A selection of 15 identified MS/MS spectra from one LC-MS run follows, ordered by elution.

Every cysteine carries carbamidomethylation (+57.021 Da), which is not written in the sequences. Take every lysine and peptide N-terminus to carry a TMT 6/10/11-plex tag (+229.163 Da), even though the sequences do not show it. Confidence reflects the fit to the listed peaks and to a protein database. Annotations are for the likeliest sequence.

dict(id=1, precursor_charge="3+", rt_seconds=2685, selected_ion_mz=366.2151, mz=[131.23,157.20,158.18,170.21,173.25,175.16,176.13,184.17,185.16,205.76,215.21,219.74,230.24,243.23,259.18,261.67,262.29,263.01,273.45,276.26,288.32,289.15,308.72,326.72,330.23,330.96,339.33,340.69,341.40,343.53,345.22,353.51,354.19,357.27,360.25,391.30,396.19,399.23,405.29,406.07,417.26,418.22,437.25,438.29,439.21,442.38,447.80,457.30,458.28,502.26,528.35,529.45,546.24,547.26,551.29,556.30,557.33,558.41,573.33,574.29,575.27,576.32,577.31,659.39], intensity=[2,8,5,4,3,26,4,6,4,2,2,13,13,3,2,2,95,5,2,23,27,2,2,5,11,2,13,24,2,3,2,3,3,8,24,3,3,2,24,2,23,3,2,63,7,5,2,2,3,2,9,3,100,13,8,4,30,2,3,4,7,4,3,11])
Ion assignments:
175.16 → y1+ +R
288.32 → y2+ +L
417.26 → y3+ +E
546.24 → y4+ +E
659.39 → y5+ +I
330.23 → y5++
438.29 → b2+ +HA
219.74 → b2++
551.29 → b3+ +I
276.26 → b3++
340.69 → b4++ +E
405.29 → b5++ +E
157.20 → y1-H2O+
339.33 → a1+
360.25 → parent-H2O+++
418.22 → y3+ iso1
439.21 → b2+ iso1
547.26 → y4+ iso1
First choice: HAIEELR
Match probability: 99%

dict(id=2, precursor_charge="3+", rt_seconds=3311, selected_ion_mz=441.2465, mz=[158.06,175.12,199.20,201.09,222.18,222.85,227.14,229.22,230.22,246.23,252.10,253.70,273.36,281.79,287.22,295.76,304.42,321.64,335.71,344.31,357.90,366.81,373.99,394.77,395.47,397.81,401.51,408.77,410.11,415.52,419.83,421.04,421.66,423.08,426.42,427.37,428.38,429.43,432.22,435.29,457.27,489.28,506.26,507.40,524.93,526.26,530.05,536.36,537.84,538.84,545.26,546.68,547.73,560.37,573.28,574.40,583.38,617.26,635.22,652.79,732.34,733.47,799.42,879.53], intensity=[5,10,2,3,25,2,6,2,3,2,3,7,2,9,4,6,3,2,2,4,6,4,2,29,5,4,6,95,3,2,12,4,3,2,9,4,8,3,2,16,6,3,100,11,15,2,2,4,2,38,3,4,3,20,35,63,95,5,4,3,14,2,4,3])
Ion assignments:
175.12 → y1+ +R
246.23 → y2+ +A
506.26 → y4+ +PY
253.70 → y4++
635.22 → y5+ +E
732.34 → y6+ +P
366.81 → y6++
879.53 → y7+ +F
287.22 → b1+ +G
222.18 → b2++ +R
344.31 → b4++ +FP
408.77 → b5++ +E
457.27 → b6++ +P
538.84 → b7++ +Y
574.40 → b8++ +A
573.28 → b3-NH3+
435.29 → parent-H2O+++
507.40 → y4+ iso1
733.47 → y6+ iso1
First choice: GRFPEPYAR
Match probability: 99%

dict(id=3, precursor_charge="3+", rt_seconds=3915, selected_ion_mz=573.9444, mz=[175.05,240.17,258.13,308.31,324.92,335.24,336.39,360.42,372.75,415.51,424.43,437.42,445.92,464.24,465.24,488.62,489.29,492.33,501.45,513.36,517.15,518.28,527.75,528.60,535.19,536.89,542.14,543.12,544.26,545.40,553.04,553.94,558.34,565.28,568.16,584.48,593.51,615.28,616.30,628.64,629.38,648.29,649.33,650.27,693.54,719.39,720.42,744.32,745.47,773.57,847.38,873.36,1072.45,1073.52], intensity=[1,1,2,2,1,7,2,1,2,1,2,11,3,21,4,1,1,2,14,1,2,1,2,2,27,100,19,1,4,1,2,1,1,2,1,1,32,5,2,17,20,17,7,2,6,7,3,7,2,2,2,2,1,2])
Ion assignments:
335.24 → y2+ +CR
464.24 → y3+ +E
535.19 → y4+ +A
648.29 → y5+ +L
719.39 → y6+ +A
847.38 → y7+ +Q
544.26 → b3+ +DQA
615.28 → b4+ +A
744.32 → b5+ +E
372.75 → b5++
873.36 → b6+ +E
437.42 → b6++
501.45 → b7++ +Q
1072.45 → b8+ +A
536.89 → b8++
593.51 → b9++ +L
628.64 → b10++ +A
693.54 → b11++ +E
517.15 → y4-H2O+
527.75 → b8-H2O++
465.24 → y3+ iso1
545.40 → b3+ iso1
616.30 → b4+ iso1
649.33 → y5+ iso1
720.42 → y6+ iso1
745.47 → b5+ iso1
First choice: DQAAEEQALAECR
Match probability: 99%

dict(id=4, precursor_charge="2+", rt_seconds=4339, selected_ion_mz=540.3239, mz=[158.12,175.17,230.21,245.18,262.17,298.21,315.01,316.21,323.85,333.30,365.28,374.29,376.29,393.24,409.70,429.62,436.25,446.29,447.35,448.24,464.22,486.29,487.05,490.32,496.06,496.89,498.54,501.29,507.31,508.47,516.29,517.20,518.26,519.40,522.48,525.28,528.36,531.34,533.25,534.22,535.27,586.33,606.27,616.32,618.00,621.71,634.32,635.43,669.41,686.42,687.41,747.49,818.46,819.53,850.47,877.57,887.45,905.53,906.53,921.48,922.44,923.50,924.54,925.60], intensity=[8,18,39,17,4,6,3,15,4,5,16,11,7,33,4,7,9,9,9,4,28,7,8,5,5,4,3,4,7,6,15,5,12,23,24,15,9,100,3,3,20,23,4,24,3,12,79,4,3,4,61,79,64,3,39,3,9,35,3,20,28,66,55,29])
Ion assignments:
175.17 → y1+ +R
262.17 → y2+ +S
333.30 → y3+ +A
446.29 → y4+ +L
616.32 → y6+ +AV
687.41 → y7+ +A
393.24 → b1+ +Y
464.22 → b2+ +A
535.27 → b3+ +A
634.32 → b4+ +V
747.49 → b5+ +L
818.46 → b6+ +A
905.53 → b7+ +S
158.12 → y1-NH3+
245.18 → y2-NH3+
316.21 → y3-NH3+
528.36 → y5-NH3+
669.41 → y7-H2O+
518.26 → b3-NH3+
887.45 → b7-H2O+
365.28 → a1+
436.25 → a2+
507.31 → a3+
877.57 → a7+
531.34 → parent-H2O++
635.43 → b4+ iso1
819.53 → b6+ iso1
906.53 → b7+ iso1
First choice: YAAVLASR
Match probability: 99%

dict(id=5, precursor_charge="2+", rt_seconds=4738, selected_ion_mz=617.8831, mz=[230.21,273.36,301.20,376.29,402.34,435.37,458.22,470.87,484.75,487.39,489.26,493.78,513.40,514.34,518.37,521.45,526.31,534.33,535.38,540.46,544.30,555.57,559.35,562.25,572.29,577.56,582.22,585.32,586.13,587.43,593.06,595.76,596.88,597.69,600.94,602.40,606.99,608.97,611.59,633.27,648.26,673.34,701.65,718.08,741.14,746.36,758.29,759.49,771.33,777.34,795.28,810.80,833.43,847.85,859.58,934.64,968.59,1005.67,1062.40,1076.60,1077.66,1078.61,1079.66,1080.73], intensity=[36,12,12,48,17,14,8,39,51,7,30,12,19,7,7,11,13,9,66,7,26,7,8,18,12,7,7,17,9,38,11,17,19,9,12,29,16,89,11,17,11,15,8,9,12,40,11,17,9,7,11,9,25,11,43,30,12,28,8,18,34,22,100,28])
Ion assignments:
376.29 → y1+ +K
489.26 → y2+ +L
602.40 → y3+ +L
673.34 → y4+ +A
833.43 → y5+ +C
934.64 → y6+ +T
301.20 → b1+ +A
402.34 → b2+ +T
562.25 → b3+ +C
633.27 → b4+ +A
746.36 → b5+ +L
859.58 → b6+ +L
544.30 → b3-H2O+
534.33 → a3+
608.97 → parent-H2O++
First choice: ATCALLK
Match probability: 99%

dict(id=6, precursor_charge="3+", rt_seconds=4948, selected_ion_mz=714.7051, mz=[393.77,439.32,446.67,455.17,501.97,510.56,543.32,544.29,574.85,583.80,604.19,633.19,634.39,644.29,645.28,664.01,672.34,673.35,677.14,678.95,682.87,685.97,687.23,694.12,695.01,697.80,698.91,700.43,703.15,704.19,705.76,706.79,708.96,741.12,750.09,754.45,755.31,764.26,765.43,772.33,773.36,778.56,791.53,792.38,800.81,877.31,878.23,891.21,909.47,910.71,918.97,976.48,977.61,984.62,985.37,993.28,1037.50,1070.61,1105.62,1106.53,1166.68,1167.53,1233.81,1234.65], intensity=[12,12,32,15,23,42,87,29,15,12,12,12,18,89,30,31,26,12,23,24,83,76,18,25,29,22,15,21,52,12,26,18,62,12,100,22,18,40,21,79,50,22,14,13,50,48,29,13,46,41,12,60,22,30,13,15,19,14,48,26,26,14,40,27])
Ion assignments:
543.32 → y5+
644.29 → y6+ +T
772.33 → y7+ +Q
909.47 → y8+ +H
455.17 → y8++
1037.50 → y9+ +Q
1166.68 → y10+ +E
583.80 → y10++
633.19 → y11++ +V
604.19 → b3+ +TIC
764.26 → b4+ +C
877.31 → b5+ +L
976.48 → b6+ +V
1105.62 → b7+ +E
685.97 → b9++ +QH
750.09 → b10++ +Q
800.81 → b11++ +T
984.62 → b15++
754.45 → y7-H2O+
791.53 → b11-H2O++
918.97 → b14-H2O++
708.96 → parent-H2O+++
544.29 → y5+ iso1
645.28 → y6+ iso1
765.43 → b4+ iso1
773.36 → y7+ iso1
878.23 → b5+ iso1
977.61 → b6+ iso1
1106.53 → b7+ iso1
1167.53 → y10+ iso1
First choice: TICCLVEQHQTPTGIR
Match probability: 99%

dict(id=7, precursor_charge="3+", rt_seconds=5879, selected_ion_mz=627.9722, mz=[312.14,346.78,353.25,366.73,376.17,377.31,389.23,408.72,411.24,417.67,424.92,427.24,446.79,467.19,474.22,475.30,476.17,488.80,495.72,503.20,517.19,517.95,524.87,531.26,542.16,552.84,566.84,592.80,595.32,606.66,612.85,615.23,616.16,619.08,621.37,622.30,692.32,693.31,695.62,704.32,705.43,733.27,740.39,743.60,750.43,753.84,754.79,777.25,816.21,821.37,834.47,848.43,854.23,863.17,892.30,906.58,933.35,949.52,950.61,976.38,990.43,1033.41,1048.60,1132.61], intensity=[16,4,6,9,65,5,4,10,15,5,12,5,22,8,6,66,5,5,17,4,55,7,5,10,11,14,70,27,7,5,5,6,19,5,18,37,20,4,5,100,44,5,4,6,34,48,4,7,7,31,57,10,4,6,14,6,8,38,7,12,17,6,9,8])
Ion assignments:
312.14 → y2+ +HR
427.24 → y3+ +D
542.16 → y4+ +D
353.25 → y5++ +Y
834.47 → y6+ +E
417.67 → y6++
933.35 → y7+ +V
467.19 → y7++
990.43 → y8+ +G
495.72 → y8++
531.26 → y9++ +A
474.22 → b2+ +MI
621.37 → b3+ +F
692.32 → b4+ +A
821.37 → b5+ +E
411.24 → b5++
892.30 → b6+ +A
446.79 → b6++
949.52 → b7+ +G
475.30 → b7++
1048.60 → b8+ +V
524.87 → b8++
622.30 → parent-H2O+++
693.31 → b4+ iso1
950.61 → b7+ iso1
First choice: MIFAEAGVEYDDHR
Match probability: 99%

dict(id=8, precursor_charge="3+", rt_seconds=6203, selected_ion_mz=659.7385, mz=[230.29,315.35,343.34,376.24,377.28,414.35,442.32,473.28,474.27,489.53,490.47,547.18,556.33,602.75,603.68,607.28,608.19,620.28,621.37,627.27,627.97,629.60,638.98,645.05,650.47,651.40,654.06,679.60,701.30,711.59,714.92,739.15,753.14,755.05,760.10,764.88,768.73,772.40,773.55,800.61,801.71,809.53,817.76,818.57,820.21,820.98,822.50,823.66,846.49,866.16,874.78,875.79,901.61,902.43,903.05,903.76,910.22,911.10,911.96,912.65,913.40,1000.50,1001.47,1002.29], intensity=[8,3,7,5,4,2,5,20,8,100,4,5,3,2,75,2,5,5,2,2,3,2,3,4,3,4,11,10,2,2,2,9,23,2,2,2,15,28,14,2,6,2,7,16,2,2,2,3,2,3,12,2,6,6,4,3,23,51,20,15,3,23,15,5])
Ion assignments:
376.24 → y1+ +K
473.28 → y2+ +P
620.28 → y3+ +F
489.53 → y4++ +K
603.68 → y6++ +LD
711.59 → y8++ +TD
768.73 → y9++ +N
343.34 → b1+ +L
442.32 → b2+ +V
556.33 → b3+ +N
772.40 → b5+ +TD
1000.50 → b7+ +LD
679.60 → b8++ +K
753.14 → b9++ +F
654.06 → parent-H2O+++
474.27 → y2+ iso1
621.37 → y3+ iso1
773.55 → b5+ iso1
1001.47 → b7+ iso1
First choice: LVNTDLDKFPK
Match probability: 99%

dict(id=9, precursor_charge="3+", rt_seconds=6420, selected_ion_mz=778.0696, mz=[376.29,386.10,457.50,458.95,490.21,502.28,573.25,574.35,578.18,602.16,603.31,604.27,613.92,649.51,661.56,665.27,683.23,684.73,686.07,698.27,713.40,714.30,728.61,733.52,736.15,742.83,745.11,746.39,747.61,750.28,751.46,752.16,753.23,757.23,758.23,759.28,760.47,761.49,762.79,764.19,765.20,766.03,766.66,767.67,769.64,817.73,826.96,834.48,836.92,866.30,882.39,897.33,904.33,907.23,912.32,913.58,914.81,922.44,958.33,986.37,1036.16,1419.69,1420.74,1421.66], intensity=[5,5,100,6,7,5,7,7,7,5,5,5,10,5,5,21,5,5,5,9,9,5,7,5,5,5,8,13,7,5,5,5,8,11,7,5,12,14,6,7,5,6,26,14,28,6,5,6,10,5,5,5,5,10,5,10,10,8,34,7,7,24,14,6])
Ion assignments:
376.29 → y3+ +NSR
578.18 → y5+ +MA
665.27 → y6+ +S
907.23 → y8+ +EI
1419.69 → y13+
913.58 → b5+
457.50 → b5++
613.92 → b8++ +PSE
649.51 → b9++ +A
713.40 → b10++ +Q
834.48 → b12++ +EI
1036.16 → b16++
760.47 → y7-H2O+
761.49 → y7-NH3+
1420.74 → y13+ iso1
First choice: RIWLDPSEAQEISMANSR
Match probability: 99%

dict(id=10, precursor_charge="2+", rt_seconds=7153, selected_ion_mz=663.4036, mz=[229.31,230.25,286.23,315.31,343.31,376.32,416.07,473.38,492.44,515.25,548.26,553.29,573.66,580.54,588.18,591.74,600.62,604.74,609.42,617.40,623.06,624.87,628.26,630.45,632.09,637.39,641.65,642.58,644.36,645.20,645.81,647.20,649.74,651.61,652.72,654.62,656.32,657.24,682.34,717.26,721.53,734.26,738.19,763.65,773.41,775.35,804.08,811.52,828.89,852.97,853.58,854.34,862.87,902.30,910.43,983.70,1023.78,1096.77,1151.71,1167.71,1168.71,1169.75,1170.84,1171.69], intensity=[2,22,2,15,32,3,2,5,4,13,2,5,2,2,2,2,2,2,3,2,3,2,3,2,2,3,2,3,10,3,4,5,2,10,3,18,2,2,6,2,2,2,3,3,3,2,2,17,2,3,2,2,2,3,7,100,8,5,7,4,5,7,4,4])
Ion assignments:
416.07 → y3+ +LQR
515.25 → y4+ +V
644.36 → y5+ +E
773.41 → y6+ +E
983.70 → y8+ +PL
492.44 → y8++
343.31 → b1+ +L
553.29 → b3+ +PL
682.34 → b4+ +E
811.52 → b5+ +E
910.43 → b6+ +V
1023.78 → b7+ +L
1151.71 → b8+ +Q
286.23 → y2-NH3+
315.31 → a1+
654.62 → parent-H2O++
645.20 → y5+ iso1
First choice: LPLEEVLQR
Match probability: 99%

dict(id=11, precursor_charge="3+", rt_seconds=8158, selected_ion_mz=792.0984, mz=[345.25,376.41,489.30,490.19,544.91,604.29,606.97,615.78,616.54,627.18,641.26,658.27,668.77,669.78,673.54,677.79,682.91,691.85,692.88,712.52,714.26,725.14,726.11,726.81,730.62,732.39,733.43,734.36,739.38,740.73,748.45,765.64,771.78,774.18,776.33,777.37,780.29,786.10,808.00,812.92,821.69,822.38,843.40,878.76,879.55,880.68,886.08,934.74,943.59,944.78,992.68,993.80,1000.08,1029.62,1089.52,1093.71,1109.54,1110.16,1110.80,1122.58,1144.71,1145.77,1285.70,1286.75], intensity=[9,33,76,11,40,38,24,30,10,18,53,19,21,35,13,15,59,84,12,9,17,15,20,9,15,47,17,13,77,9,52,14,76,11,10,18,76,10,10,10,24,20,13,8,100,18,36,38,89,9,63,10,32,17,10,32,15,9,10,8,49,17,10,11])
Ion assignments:
376.41 → y1+ +K
489.30 → y2+ +L
604.29 → y3+ +D
732.39 → y4+ +Q
879.55 → y5+ +F
992.68 → y6+ +L
1093.71 → y7+ +T
615.78 → y8++ +H
673.54 → y9++ +D
345.25 → b1+ +D
658.27 → b4+ +LTV
843.40 → b6+ +QG
1029.62 → b7+ +W
1144.71 → b8+ +D
641.26 → b9++ +H
691.85 → b10++ +T
748.45 → b11++ +L
822.38 → b12++ +F
886.08 → b13++ +Q
943.59 → b14++ +D
1000.08 → b15++ +L
812.92 → b12-H2O++
934.74 → b14-H2O++
490.19 → y2+ iso1
733.43 → y4+ iso1
880.68 → y5+ iso1
993.80 → y6+ iso1
1145.77 → b8+ iso1
First choice: DLTVQGWDHTLFQDLK
Match probability: 99%

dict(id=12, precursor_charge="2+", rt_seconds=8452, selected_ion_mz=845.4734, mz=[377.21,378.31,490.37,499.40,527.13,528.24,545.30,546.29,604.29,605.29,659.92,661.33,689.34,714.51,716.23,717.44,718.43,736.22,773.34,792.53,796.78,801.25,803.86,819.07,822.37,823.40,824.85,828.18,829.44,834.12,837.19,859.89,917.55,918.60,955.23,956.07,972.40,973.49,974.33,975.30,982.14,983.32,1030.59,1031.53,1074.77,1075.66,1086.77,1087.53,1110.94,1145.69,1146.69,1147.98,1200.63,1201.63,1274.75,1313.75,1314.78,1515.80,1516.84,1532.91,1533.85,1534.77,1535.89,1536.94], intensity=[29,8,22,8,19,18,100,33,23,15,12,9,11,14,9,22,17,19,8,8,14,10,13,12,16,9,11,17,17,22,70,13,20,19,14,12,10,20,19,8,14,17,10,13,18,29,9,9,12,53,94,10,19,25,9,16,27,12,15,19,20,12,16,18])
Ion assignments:
545.30 → y4+
773.34 → y6+ +LD
973.49 → y8+ +EA
1200.63 → y10+ +NL
1313.75 → y11+ +L
377.21 → b1+ +F
490.37 → b2+ +L
604.29 → b3+ +N
717.44 → b4+ +L
917.55 → b6+ +EA
1030.59 → b7+ +L
1145.69 → b8+ +D
1515.80 → b11+ +QIE
829.44 → b5-NH3+
378.31 → b1+ iso1
546.29 → y4+ iso1
First choice: FLNLEALDQIER
Match probability: 99%

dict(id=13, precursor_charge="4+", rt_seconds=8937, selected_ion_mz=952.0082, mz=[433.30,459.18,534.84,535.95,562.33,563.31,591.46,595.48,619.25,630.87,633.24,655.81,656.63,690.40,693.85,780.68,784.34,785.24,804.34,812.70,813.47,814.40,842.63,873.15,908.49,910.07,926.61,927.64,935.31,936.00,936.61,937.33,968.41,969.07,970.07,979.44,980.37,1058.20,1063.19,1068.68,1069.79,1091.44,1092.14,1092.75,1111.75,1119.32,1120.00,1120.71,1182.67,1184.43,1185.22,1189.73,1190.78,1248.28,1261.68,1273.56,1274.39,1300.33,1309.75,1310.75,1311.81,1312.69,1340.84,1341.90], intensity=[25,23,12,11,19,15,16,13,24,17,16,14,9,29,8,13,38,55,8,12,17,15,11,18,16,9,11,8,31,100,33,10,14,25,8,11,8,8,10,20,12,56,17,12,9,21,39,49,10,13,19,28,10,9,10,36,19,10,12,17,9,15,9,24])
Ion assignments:
433.30 → y2+ +GK
562.33 → y3+ +E
633.24 → y4+ +A
908.49 → y7+ +GAF
979.44 → y8+ +A
1092.75 → y9+ +I
1189.73 → y10+ +P
595.48 → y10++
630.87 → y11++ +A
842.63 → y16++
936.00 → y18++ +GE
1091.44 → y21++ +PDV
1120.00 → y22++ +G
1184.43 → y23++ +E
1248.28 → y24++ +Q
1312.69 → y25++ +E
459.18 → b3+ +ASA
1068.68 → b10+
1310.75 → b12+ +LE
968.41 → b18++
1273.56 → b25++
980.37 → y8+ iso1
1069.79 → b10+ iso1
1190.78 → y10+ iso1
1311.81 → b12+ iso1
First choice: ASAPPGSTAVLEQEGPDVGEGGPLVAPIAGAFAEGK
Match probability: 99%

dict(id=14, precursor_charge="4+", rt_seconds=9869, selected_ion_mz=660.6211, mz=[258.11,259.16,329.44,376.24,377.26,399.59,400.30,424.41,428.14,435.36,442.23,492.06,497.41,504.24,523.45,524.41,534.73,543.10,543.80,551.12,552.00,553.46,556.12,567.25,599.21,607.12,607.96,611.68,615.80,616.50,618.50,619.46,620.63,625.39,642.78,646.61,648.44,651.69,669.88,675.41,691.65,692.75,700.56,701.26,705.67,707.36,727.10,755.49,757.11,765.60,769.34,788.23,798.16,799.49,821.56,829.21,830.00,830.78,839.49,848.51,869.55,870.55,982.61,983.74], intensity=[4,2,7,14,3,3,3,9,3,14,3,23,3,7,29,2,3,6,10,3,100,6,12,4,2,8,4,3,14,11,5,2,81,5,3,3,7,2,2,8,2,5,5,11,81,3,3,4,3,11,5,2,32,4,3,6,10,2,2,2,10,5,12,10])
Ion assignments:
376.24 → y1+ +K
504.24 → y2+ +Q
675.41 → y4+ +GN
523.45 → y7++ +PCL
552.00 → y8++ +G
615.80 → y9++ +Q
701.26 → y11++ +AV
765.60 → y12++ +E
400.30 → b2+ +IG
869.55 → b7+
435.36 → b7++
982.61 → b8+ +I
492.06 → b8++
620.63 → b10++ +QE
705.67 → b12++ +AV
798.16 → b14++ +QG
556.12 → b4+ or b9++
377.26 → y1+ iso1
870.55 → b7+ iso1
First choice: IGGVIEAIQEAVQGPCLGNQK
Match probability: 99%

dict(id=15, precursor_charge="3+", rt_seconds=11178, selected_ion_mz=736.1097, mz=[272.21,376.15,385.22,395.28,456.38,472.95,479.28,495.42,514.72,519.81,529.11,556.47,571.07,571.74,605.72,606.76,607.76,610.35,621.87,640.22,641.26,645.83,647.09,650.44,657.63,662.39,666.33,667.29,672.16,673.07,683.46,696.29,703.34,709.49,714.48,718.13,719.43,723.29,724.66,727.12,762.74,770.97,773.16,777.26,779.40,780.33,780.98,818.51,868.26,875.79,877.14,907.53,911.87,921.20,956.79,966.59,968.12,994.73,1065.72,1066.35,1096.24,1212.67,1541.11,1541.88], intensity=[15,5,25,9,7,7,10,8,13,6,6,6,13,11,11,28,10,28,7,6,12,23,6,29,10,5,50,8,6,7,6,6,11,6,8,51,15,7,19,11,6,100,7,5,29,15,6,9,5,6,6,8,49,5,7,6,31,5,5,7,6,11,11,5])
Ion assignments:
272.21 → y2+ +PR
385.22 → y3+ +L
456.38 → y4+ +A
666.33 → y6+ +PL
779.40 → y7+ +L
907.53 → y8+ +Q
994.73 → y9+ +S
1065.72 → y10+ +A
479.28 → b8++
514.72 → b9++ +A
571.74 → b10++ +L
1212.67 → b11+ +A
606.76 → b11++
650.44 → b12++ +S
714.48 → b13++ +Q
770.97 → b14++ +L
911.87 → b17++ +PLA
968.12 → b18++ +L
641.26 → b12-H2O++
667.29 → y6+ iso1
780.33 → y7+ iso1
First choice: SALSNALAALASQLPLALPR
Match probability: 90%

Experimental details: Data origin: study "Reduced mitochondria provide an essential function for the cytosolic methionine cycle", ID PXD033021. The sample comes from Paratrimastix pyriformis. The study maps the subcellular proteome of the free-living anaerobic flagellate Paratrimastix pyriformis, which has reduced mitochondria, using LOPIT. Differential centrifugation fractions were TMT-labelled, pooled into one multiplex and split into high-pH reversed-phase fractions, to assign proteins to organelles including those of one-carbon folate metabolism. Sample details: material: cells; tmt channels: differential centrifugation subcellular fractions (LOPIT). Enzymatic digestion was performed using trypsin. Spectra were acquired by CID fragmentation; the instrument was Orbitrap Fusion. Fragments were measured at unit resolution, so match them within 0.5 m/z.